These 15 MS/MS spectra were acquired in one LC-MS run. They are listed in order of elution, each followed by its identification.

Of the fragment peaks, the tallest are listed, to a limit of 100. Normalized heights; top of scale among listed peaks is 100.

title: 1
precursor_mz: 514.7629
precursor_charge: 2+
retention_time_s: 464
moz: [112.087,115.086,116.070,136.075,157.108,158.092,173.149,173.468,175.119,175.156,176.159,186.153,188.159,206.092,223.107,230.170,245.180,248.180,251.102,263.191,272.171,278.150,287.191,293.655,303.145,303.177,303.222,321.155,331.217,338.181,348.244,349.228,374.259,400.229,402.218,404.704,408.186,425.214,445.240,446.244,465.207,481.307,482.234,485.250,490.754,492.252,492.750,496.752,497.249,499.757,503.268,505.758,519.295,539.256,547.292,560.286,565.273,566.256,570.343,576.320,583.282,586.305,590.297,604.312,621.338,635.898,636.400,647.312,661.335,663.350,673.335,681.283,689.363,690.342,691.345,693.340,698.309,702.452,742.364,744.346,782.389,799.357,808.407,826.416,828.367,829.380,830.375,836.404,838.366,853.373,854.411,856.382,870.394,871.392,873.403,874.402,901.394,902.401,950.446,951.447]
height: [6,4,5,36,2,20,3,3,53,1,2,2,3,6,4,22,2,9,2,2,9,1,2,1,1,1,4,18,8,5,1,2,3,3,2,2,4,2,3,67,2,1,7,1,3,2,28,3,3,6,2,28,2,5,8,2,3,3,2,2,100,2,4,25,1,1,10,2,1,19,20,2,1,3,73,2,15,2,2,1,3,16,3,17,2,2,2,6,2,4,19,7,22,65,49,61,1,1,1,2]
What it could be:
1. (tmt)-TDTGSYR [0.99]
Explained intensity: 60%
Bonds covered: 6 of 6
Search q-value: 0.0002
Assignments:
175.119: y1
338.181: y2
425.214: y3
482.234: y4
583.282: y5
698.309: y6
331.217: b1
446.244: b2
547.292: b3
604.312: b4
691.345: b5
854.411: b6
157.108: y1-H2O
158.092: y1-NH3
321.155: y2-NH3
408.186: y3-NH3
465.207: y4-NH3
565.273: y5-H2O
566.256: y5-NH3
681.283: y6-NH3
586.305: b4-H2O
673.335: b5-H2O
836.404: b6-H2O
303.222: a1
519.295: a3
576.320: a4
663.350: a5
826.416: a6
505.758: precursor-H2O 2+
223.107: internal-SY-CO
251.102: internal-SY
112.087: imm R-NH3
136.075: imm Y
230.170: tag ion

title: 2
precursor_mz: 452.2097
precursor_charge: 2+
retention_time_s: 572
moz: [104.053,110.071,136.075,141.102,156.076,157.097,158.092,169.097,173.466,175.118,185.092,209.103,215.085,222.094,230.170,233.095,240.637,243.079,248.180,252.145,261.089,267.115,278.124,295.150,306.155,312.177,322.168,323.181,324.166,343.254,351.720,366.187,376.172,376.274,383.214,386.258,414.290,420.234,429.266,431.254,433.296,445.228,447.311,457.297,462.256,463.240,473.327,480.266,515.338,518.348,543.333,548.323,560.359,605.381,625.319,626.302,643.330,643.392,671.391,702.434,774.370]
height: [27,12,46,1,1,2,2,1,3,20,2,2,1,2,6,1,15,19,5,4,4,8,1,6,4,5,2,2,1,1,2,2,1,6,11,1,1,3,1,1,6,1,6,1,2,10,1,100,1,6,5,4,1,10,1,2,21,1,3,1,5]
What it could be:
1. (ac)-SMYPAHR [0.99]
Explained intensity: 75%
Bonds covered: 6 of 6
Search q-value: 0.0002
Assignments:
175.118: y1
312.177: y2
383.214: y3
480.266: y4
240.637: y4 2+
643.330: y5
322.168: y5 2+
774.370: y6
261.089: b2
158.092: y1-NH3
295.150: y2-NH3
366.187: y3-NH3
462.256: y4-H2O
463.240: y4-NH3
626.302: y5-NH3
243.079: b2-H2O
233.095: a2
141.102: internal-PA-CO
169.097: internal-PA
209.103: internal-AH
306.155: internal-PAH
104.053: imm M
110.071: imm H
136.075: imm Y

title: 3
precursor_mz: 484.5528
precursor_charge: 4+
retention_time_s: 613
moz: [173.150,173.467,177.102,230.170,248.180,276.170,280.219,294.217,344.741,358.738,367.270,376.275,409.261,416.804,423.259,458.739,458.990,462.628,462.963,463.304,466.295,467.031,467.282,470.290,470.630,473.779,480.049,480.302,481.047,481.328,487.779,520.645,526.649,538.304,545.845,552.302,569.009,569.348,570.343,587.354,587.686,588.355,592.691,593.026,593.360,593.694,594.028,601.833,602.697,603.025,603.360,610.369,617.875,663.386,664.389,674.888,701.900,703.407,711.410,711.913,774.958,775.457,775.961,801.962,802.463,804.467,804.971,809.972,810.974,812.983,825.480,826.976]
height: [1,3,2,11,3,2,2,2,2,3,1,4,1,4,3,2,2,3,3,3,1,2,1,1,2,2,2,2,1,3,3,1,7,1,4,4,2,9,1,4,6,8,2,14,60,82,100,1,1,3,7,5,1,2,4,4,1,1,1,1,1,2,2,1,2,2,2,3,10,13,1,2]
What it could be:
1. (tmt)-K(tmt)EEEEVK(tmt)K(tmt) [0.90]
Explained intensity: 13%
Bonds covered: 7 of 7
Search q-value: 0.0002
Assignments:
376.275: y1
367.270: y2 2+
416.804: y3 2+
481.328: y4 2+
545.845: y5 2+
610.369: y6 2+
674.888: y7 2+
294.217: b1 2+
358.738: b2 2+
423.259: b3 2+
487.779: b4 2+
552.302: b5 2+
601.833: b6 2+
520.645: b7 3+
480.049: precursor-H2O 4+
230.170: tag ion
480.302: precursor-H2O 4+ M+1

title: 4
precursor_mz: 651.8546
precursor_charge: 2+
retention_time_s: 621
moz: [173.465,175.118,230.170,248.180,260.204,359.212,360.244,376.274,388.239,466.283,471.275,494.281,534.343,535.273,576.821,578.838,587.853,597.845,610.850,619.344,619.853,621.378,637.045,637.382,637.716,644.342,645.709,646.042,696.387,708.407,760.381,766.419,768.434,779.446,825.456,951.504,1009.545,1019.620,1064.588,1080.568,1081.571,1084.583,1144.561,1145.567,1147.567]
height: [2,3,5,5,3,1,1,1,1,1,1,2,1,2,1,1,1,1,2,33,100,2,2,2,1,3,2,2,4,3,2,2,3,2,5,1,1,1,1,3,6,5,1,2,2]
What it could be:
1. (tmt)-GTM(ox)PQPSALR [0.90]
Explained intensity: 54%
Bonds covered: 4 of 9
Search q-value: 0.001
Assignments:
175.118: y1
768.434: y7
388.239: b2
535.273: b3
760.381: b5
471.275: b3-CH4SO
696.387: b5-CH4SO
951.504: b8-CH4SO
1064.588: b9-CH4SO
360.244: a2
619.853: precursor-CH4SO 2+
230.170: tag ion

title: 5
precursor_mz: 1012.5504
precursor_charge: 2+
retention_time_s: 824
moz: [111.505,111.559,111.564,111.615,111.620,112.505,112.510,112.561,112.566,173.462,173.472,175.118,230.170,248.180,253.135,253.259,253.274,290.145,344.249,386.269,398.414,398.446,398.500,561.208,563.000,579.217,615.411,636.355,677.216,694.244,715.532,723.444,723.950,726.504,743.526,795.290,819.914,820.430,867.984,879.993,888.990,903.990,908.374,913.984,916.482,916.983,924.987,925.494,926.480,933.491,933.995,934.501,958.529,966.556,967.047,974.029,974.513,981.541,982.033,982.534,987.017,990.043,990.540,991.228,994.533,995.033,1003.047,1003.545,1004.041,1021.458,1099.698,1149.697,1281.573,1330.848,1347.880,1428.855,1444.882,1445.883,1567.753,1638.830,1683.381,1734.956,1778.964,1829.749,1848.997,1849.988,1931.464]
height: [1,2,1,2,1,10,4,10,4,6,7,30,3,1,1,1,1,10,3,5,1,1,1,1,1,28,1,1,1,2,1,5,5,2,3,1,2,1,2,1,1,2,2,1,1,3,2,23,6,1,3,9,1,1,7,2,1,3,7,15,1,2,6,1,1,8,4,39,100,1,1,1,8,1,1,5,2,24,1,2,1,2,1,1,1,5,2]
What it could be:
1. (tmt)-RK(tmt)PYLITDC(cam)EDR [0.99]
Explained intensity: 67%
Bonds covered: 9 of 11
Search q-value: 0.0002
Assignments:
175.118: y1
290.145: y2
579.217: y4
694.244: y5
795.290: y6
908.374: y7
1021.458: y8
1281.573: y10
1638.830: y11
819.914: y11 2+
386.269: b1
743.526: b2
615.411: b6 2+
1330.848: b7
1445.883: b8
723.444: b8 2+
1734.956: b10
867.984: b10 2+
1849.988: b11
925.494: b11 2+
561.208: y4-H2O
677.216: y5-NH3
726.504: b2-NH3
1099.698: b5-NH3
1428.855: b8-NH3
916.482: b11-H2O 2+
916.983: b11-NH3 2+
715.532: a2
1003.545: precursor-H2O 2+
1004.041: precursor-NH3 2+
230.170: tag ion
723.950: b8 2+ M+1

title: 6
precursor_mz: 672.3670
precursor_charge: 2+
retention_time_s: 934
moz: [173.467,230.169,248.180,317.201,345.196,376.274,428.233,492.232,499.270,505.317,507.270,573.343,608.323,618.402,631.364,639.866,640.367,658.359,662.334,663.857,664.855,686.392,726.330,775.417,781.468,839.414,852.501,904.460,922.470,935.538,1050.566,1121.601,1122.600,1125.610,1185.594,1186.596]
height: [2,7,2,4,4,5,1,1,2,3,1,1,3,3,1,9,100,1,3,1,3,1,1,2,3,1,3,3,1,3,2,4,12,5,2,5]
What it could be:
1. (tmt)-DM(ox)AYIEK(tmt) [0.90]
Explained intensity: 73%
Bonds covered: 6 of 6
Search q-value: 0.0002
Assignments:
376.274: y1
505.317: y2
618.402: y3
781.468: y4
852.501: y5
345.196: b1
492.232: b2
726.330: b4
839.414: b5
935.538: y6-CH4SO
428.233: b2-CH4SO
499.270: b3-CH4SO
662.334: b4-CH4SO
775.417: b5-CH4SO
904.460: b6-CH4SO
317.201: a1
640.367: precursor-CH4SO 2+
663.857: precursor-NH3 2+
230.169: tag ion

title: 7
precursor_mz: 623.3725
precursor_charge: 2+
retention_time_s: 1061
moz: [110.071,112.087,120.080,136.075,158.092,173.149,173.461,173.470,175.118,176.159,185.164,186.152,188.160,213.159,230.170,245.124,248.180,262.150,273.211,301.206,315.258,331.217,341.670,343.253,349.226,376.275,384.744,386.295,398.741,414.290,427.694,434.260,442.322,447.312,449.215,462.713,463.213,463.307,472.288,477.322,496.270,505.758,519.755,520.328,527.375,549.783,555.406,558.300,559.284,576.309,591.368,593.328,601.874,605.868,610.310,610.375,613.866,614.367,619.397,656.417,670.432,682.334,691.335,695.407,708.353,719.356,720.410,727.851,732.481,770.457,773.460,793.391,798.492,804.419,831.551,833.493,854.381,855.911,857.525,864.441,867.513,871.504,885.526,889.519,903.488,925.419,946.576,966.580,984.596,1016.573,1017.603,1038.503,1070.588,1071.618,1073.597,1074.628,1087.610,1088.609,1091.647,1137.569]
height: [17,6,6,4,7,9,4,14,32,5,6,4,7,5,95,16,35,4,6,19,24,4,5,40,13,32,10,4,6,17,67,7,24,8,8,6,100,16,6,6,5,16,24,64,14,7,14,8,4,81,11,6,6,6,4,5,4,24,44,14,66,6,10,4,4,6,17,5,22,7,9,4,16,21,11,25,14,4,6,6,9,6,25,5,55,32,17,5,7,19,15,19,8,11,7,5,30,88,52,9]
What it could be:
1. (tmt)-IVIDQSVSR [0.99]
Explained intensity: 35%
Bonds covered: 8 of 8
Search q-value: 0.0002
Assignments:
175.118: y1
262.150: y2
576.309: y5
691.335: y6
804.419: y7
903.488: y8
343.253: b1
442.322: b2
555.406: b3
670.432: b4
798.492: b5
885.526: b6
984.596: b7
1071.618: b8
158.092: y1-NH3
245.124: y2-NH3
558.300: y5-H2O
559.284: y5-NH3
867.513: b6-H2O
966.580: b7-H2O
315.258: a1
857.525: a6
614.367: precursor-H2O 2+
112.087: imm R-NH3
230.170: tag ion

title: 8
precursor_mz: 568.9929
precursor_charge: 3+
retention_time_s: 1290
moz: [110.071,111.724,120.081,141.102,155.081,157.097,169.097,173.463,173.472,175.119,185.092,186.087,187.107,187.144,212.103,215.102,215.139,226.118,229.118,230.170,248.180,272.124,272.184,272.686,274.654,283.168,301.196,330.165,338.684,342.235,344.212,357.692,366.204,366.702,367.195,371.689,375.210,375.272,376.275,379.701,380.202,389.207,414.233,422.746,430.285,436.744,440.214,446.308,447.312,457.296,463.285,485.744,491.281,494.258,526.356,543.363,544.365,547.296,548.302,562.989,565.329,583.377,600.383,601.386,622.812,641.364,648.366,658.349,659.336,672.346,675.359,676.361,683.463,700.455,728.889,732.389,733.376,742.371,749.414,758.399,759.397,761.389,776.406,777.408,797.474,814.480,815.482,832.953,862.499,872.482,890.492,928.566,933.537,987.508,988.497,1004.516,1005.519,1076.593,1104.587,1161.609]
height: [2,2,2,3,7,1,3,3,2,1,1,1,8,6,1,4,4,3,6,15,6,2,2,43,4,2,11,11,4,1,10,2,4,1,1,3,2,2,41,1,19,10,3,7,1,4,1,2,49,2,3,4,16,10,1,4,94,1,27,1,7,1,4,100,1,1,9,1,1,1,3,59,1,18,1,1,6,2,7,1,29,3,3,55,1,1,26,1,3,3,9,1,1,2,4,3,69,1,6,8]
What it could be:
1. (tmt)-NFGQTIDVGPAK(tmt) [0.99]
Explained intensity: 83%
Bonds covered: 11 of 11
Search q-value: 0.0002
Assignments:
376.275: y1
447.312: y2
544.365: y3
272.686: y3 2+
601.386: y4
301.196: y4 2+
700.455: y5
815.482: y6
928.566: y7
344.212: b1
491.281: b2
548.302: b3
676.361: b4
777.408: b5
890.492: b6
1005.519: b7
1104.587: b8
1161.609: b9
430.285: y2-NH3
526.356: y3-H2O
583.377: y4-H2O
797.474: y6-H2O
658.349: b4-H2O
659.336: b4-NH3
759.397: b5-H2O
872.482: b6-H2O
987.508: b7-H2O
988.497: b7-NH3
463.285: a2
648.366: a4
749.414: a5
862.499: a6
1076.593: a8
562.989: precursor-H2O 3+
141.102: internal-PA-CO
155.081: internal-GP
157.097: internal-VG
169.097: internal-PA
186.087: internal-GQ
187.107: internal-DV-CO
187.144: internal-TI-CO
215.102: internal-DV
215.139: internal-TI
226.118: internal-GPA
229.118: internal-ID
272.124: internal-DVG
330.165: internal-TID
120.081: imm F
230.170: tag ion

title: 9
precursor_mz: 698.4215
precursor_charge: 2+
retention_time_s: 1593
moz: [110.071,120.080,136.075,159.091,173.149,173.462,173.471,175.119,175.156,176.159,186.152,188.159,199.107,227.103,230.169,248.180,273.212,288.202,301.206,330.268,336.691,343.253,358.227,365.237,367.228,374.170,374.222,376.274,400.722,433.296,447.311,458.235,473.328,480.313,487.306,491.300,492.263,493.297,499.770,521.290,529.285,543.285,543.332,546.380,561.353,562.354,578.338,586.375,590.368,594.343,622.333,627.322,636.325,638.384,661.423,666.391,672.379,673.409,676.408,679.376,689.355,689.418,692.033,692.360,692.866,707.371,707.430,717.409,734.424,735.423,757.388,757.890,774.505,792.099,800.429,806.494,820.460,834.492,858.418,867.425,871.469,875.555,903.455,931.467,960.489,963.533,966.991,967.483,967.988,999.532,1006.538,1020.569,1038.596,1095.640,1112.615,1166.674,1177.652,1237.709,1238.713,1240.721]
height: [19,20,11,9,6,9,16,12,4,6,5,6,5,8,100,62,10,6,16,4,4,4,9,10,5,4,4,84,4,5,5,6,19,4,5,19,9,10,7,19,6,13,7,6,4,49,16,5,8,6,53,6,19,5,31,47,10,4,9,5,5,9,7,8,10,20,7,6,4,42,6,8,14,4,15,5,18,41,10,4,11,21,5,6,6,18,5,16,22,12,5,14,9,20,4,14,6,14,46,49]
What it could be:
1. (tmt)-AGYTIVWK(tmt) [0.99]
Explained intensity: 41%
Bonds covered: 7 of 7
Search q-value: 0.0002
Assignments:
376.274: y1
562.354: y2
661.423: y3
774.505: y4
875.555: y5
1095.640: y7
301.206: b1
358.227: b2
521.290: b3
622.333: b4
735.423: b5
834.492: b6
1020.569: b7
717.409: b5-H2O
273.212: a1
493.297: a3
594.343: a4
707.430: a5
806.494: a6
689.418: precursor-H2O 2+
136.075: imm Y
159.091: imm W
230.169: tag ion

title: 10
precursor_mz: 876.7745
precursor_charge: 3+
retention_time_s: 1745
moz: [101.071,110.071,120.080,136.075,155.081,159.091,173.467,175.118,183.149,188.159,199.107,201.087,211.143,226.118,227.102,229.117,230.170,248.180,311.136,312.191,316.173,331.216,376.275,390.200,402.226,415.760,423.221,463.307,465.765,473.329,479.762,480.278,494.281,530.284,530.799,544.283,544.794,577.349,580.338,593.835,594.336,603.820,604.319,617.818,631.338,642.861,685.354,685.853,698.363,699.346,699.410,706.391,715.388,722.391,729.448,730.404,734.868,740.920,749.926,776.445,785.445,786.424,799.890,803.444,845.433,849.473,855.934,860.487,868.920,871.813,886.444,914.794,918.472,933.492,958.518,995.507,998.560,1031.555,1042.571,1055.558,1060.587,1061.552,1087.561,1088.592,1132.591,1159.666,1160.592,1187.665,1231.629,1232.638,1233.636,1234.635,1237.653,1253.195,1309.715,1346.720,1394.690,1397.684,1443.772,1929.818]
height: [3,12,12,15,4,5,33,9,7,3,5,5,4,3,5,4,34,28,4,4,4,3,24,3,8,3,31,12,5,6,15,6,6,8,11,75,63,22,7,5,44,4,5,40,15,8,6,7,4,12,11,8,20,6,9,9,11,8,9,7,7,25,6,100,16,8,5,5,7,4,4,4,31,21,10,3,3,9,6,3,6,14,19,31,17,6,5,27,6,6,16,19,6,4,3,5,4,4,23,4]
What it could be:
1. (tmt)-TYHVDLEFYAEIDPENSK(tmt) [0.99]
Explained intensity: 52%
Bonds covered: 17 of 17
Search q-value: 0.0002
Assignments:
376.275: y1
463.307: y2
577.349: y3
706.391: y4
803.444: y5
402.226: y5 2+
918.472: y6
1031.555: y7
1160.592: y8
1231.629: y9
1394.690: y10
331.216: b1
494.281: b2
631.338: b3
316.173: b3 2+
730.404: b4
845.433: b5
423.221: b5 2+
958.518: b6
479.762: b6 2+
1087.561: b7
544.283: b7 2+
1234.635: b8
617.818: b8 2+
1397.684: b9
699.346: b9 2+
734.868: b10 2+
855.934: b12 2+
786.424: y5-NH3
199.107: internal-PE-CO
201.087: internal-AE
227.102: internal-PE
229.117: internal-DL
311.136: internal-FY
390.200: internal-LEF
110.071: imm H
120.080: imm F
136.075: imm Y
230.170: tag ion
1232.638: y9 M+1
Likely interfering peptide: (tmt)-K(tmt)GGEEEVPLTAQFAPGSWLR/3 at m/z 877.48, with y1 175.118, y6 715.388, y8 933.492, y9 1061.552, b6 1088.592, y10 1132.591, b7 1187.665, y11 1233.636, y12 1346.720, y13 1443.772

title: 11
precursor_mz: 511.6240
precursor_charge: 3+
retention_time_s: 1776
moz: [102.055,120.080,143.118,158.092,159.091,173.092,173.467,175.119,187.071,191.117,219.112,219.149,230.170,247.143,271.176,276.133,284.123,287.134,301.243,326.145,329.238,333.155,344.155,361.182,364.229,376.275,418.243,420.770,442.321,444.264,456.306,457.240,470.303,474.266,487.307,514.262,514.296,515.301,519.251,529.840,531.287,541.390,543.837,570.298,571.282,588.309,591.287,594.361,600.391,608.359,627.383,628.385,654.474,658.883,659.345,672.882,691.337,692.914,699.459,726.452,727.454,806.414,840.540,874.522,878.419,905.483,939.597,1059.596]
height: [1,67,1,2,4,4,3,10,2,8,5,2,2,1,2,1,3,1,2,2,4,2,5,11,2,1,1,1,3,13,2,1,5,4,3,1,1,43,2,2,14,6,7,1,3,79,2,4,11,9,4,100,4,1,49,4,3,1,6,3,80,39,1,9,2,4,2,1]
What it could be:
1. (tmt)-VDALVFAGGIGER [0.99]
Explained intensity: 87%
Bonds covered: 11 of 12
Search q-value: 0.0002
Assignments:
175.119: y1
361.182: y3
474.266: y4
531.287: y5
588.309: y6
659.345: y7
806.414: y8
905.483: y9
329.238: b1
444.264: b2
515.301: b3
628.385: b4
727.454: b5
874.522: b6
1059.596: b9
158.092: y1-NH3
287.134: y2-NH3
344.155: y3-NH3
457.240: y4-NH3
514.262: y5-NH3
570.298: y6-H2O
571.282: y6-NH3
301.243: a1
487.307: a3
600.391: a4
699.459: a5
187.071: internal-DA
191.117: internal-FA-CO
219.112: internal-FA
219.149: internal-VF-CO
247.143: internal-VF
276.133: internal-FAG
333.155: internal-FAGG
102.055: imm E
120.080: imm F
230.170: tag ion
Likely interfering peptide: (tmt)-VIVLWTANTER/3 at m/z 510.96, with b2 442.321, y4 519.251, b3 541.390, b4 654.474, y6 691.337

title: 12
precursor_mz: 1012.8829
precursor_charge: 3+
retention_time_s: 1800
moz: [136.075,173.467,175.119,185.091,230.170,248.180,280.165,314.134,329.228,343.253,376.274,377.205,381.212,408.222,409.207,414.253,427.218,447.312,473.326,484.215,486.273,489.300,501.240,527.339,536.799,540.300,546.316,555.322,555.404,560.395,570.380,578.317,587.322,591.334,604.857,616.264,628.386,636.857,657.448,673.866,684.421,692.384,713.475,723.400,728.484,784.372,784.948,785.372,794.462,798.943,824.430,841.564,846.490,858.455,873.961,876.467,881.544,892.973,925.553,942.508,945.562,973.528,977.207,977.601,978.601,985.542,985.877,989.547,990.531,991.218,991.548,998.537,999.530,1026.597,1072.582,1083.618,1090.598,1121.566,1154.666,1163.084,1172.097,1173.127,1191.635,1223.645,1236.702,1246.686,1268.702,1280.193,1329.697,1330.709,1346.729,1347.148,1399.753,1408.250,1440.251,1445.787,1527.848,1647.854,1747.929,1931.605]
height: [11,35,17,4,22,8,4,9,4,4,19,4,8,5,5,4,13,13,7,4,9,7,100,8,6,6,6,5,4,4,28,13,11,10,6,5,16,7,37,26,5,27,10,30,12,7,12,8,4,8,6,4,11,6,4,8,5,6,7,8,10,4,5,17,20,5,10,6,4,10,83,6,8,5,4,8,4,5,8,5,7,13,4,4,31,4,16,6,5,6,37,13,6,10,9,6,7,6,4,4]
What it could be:
1. (tmt)-M(ox)TITPSLTTVVSDVPYLK(tmt)DPNDR [0.99]
Explained intensity: 48%
Bonds covered: 16 of 22
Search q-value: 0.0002
Assignments:
175.119: y1
501.240: y4
616.264: y5
973.528: y6
1346.729: y9
673.866: y9 2+
1445.787: y10
723.400: y10 2+
1647.854: y12
824.430: y12 2+
873.961: y13 2+
1173.127: y19 2+
1223.645: y20 2+
1280.193: y21 2+
1330.709: y22 2+
377.205: b1
591.334: b3
692.384: b4
876.467: b6
989.547: b7
1090.598: b8
1191.635: b9
1268.702: b19 2+
484.215: y4-NH3
1329.697: y9-NH3
414.253: b2-CH4SO
527.339: b3-CH4SO
628.386: b4-CH4SO
858.455: b6-H2O
925.553: b7-CH4SO
1026.597: b8-CH4SO
1072.582: b8-H2O
1527.848: b13-CH4SO
991.548: precursor-CH4SO 3+
846.490: internal-PYLK(tmt)D
136.075: imm Y
230.170: tag ion

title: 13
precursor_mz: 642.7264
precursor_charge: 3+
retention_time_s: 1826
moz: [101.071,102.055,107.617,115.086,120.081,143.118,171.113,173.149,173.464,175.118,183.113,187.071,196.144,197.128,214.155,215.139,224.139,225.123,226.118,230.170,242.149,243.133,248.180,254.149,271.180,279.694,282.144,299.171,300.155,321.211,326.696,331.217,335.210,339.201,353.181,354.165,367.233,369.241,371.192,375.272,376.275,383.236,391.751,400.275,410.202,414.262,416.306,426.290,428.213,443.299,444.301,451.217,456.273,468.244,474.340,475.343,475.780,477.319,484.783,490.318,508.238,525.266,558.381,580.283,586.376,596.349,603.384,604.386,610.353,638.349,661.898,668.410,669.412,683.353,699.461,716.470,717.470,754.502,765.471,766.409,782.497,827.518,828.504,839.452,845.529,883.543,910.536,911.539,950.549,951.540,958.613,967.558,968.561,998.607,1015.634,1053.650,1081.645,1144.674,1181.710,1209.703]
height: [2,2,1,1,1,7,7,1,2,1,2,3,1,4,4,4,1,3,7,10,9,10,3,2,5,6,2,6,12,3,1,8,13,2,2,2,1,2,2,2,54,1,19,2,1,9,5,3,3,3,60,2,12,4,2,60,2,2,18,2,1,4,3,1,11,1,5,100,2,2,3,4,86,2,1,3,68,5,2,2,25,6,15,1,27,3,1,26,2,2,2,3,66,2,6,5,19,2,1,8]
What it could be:
1. (tmt)-TIPQLEGLQIEVK(tmt) [0.99]
Explained intensity: 84%
Bonds covered: 11 of 12
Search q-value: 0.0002
Assignments:
376.275: y1
475.343: y2
604.386: y3
717.470: y4
845.529: y5
958.613: y6
1015.634: y7
1144.674: y8
331.217: b1
444.301: b2
669.412: b4
782.497: b5
911.539: b6
968.561: b7
1081.645: b8
1209.703: b9
586.376: y3-H2O
699.461: y4-H2O
827.518: y5-H2O
828.504: y5-NH3
414.262: y5-H2O 2+
998.607: y7-NH3
426.290: b2-H2O
765.471: b5-NH3
950.549: b7-H2O
951.540: b7-NH3
416.306: a2
754.502: a5
883.543: a6
1053.650: a8
1181.710: a9
143.118: internal-GL-CO
171.113: internal-GL
187.071: internal-EG
214.155: internal-QL-CO
215.139: internal-LE-CO
225.123: internal-LE-H2O
226.118: internal-PQ
242.149: internal-QL
243.133: internal-LE
282.144: internal-LEG-H2O
299.171: internal-GLQ
300.155: internal-LEG
339.201: internal-IPQ
353.181: internal-QLE-H2O
371.192: internal-QLE
428.213: internal-QLEG
468.244: internal-PQLE
525.266: internal-PQLEG
638.349: internal-PQLEGL
101.071: imm Q
102.055: imm E
230.170: tag ion

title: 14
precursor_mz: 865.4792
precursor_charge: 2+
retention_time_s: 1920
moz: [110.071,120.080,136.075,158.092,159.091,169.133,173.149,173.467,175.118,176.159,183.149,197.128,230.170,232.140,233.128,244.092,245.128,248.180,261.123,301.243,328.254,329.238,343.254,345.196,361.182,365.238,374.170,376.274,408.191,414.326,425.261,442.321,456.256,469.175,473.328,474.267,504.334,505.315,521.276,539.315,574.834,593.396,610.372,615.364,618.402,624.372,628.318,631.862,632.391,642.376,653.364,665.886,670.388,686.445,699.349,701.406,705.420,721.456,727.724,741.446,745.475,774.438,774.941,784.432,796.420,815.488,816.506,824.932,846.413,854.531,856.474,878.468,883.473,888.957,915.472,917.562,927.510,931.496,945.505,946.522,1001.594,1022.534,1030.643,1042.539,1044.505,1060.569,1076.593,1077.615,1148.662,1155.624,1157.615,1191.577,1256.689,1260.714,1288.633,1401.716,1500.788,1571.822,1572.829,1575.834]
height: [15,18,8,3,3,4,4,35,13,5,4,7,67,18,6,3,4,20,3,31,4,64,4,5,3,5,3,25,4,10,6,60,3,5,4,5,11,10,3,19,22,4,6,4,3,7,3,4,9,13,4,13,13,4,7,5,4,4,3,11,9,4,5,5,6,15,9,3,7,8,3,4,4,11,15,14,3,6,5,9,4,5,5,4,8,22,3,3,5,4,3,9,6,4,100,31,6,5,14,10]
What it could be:
1. (tmt)-VLPFEMNPVIEGR [0.99]
Explained intensity: 53%
Bonds covered: 12 of 12
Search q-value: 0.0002
Assignments:
175.118: y1
232.140: y2
361.182: y3
474.267: y4
670.388: y6
784.432: y7
915.472: y8
1044.505: y9
1191.577: y10
1288.633: y11
1401.716: y12
329.238: b1
442.321: b2
686.445: b4
815.488: b5
946.522: b6
1060.569: b7
1157.615: b8
1256.689: b9
158.092: y1-NH3
456.256: y4-H2O
653.364: y6-NH3
301.243: a1
414.326: a2
856.474: precursor-H2O 2+
169.133: internal-PV-CO
197.128: internal-PV
245.128: internal-PF
374.170: internal-PFE
120.080: imm F
230.170: tag ion

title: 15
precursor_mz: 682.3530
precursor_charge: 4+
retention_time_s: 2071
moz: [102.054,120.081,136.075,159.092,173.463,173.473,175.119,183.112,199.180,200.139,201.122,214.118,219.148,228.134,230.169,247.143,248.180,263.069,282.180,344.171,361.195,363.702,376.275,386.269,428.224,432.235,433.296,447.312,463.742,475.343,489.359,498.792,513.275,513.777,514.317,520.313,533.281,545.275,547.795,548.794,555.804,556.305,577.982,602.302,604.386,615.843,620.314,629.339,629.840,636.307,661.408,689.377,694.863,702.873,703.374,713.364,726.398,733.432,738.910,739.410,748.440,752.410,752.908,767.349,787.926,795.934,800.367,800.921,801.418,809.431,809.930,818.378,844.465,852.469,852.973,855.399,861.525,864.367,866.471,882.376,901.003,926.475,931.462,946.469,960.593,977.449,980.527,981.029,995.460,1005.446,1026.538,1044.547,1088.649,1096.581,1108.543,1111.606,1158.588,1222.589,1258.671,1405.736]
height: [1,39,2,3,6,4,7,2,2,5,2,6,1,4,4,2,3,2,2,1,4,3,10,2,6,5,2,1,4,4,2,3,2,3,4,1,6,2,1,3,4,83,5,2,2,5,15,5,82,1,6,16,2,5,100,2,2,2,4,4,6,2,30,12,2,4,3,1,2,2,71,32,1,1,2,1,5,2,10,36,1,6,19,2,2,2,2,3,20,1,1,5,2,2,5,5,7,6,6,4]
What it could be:
1. (tmt)-RPGQLTNDFFVNLLDM(ox)STAWR [0.99]
Explained intensity: 79%
Bonds covered: 15 of 20
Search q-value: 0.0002
Assignments:
175.119: y1
361.195: y2
432.235: y3
533.281: y4
620.314: y5
767.349: y6
882.376: y7
995.460: y8
1108.543: y9
1222.589: y10
386.269: b1
498.792: b7 2+
1111.606: b8
556.305: b8 2+
1258.671: b9
629.840: b9 2+
1405.736: b10
703.374: b10 2+
752.908: b11 2+
809.930: b12 2+
866.471: b13 2+
980.527: b15 2+
344.171: y2-NH3
602.302: y5-H2O
818.378: y7-CH4SO
864.367: y7-H2O
931.462: y8-CH4SO
977.449: y8-H2O
1044.547: y9-CH4SO
1158.588: y10-CH4SO
547.795: b8-NH3 2+
694.863: b10-NH3 2+
800.921: b12-H2O 2+
801.418: b12-NH3 2+
200.139: internal-NL-CO
214.118: internal-VN
219.148: internal-FV-CO
228.134: internal-NL
247.143: internal-FV
263.069: internal-DM(ox)
120.081: imm F
159.092: imm W
230.169: tag ion
981.029: b15 2+ M+1

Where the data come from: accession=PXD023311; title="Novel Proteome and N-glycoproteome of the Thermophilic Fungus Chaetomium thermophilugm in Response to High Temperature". The origin of the sample is Thermochaetoides thermophila. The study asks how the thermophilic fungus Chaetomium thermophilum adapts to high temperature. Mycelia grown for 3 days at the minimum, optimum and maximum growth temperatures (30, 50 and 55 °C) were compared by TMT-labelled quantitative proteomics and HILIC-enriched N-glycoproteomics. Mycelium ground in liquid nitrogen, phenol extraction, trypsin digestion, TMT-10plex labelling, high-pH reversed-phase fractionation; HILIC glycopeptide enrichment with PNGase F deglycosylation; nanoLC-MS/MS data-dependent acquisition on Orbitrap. Sample details: strain: CGMCC 3.17990; material: mycelium; medium: CCM medium; time: 3 days growth; temperature: 30, 50 and 55 °C mixed in one TMT set; fraction: 9. Enzyme: trypsin. Note that the data were acquired on Q Exactive Plus with HCD fragmentation.